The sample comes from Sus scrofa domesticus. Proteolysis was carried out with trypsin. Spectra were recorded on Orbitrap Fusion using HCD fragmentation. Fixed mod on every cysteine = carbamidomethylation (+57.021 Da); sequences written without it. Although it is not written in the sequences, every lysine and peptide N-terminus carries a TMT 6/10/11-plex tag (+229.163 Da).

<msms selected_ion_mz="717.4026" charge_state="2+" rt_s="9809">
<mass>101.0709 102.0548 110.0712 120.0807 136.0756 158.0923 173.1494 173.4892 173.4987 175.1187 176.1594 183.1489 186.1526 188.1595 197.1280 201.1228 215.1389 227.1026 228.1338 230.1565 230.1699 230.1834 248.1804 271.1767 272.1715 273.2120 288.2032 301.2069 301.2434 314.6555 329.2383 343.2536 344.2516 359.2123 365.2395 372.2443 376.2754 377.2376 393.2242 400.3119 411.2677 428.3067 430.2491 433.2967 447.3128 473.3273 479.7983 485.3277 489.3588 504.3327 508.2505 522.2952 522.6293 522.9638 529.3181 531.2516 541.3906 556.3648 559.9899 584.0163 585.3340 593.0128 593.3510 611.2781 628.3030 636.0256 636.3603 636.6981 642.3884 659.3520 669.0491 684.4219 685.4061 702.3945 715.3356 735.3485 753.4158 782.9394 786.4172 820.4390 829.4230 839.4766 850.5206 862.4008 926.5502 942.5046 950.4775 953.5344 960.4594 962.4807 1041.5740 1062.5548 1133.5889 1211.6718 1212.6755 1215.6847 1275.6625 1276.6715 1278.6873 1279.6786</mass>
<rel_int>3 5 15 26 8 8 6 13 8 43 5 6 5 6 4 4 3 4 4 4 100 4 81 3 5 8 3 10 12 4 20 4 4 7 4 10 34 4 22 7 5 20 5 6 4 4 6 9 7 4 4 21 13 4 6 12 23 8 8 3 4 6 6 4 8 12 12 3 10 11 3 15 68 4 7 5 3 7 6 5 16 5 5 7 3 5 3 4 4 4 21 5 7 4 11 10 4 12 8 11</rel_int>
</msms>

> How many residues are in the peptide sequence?
The peptide is 11 residues long.

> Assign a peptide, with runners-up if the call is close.
AALAQLEDAFR
Est. probability: 0.99

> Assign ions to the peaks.
101.07 [imm(Q)]; 102.05 [imm(E)]; 120.08 [imm(F)]; 158.09 [y1-NH3+]; 175.12 [y1+]; 230.17 [cleaved tag]; 273.21 [a1+]; 301.21 [b1+]; 344.25 [a2+]; 372.24 [b2+]; 393.22 [y3+]; 485.33 [b3+]; 508.25 [y4+]; 556.36 [b4+]; 684.42 [b5+]; 926.55 [b7+]; 1041.57 [b8+]; 1062.55 [y9+]; 1133.59 [y10+]

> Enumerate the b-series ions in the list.
b1, b2, b3, b4, b5, b7 and b8.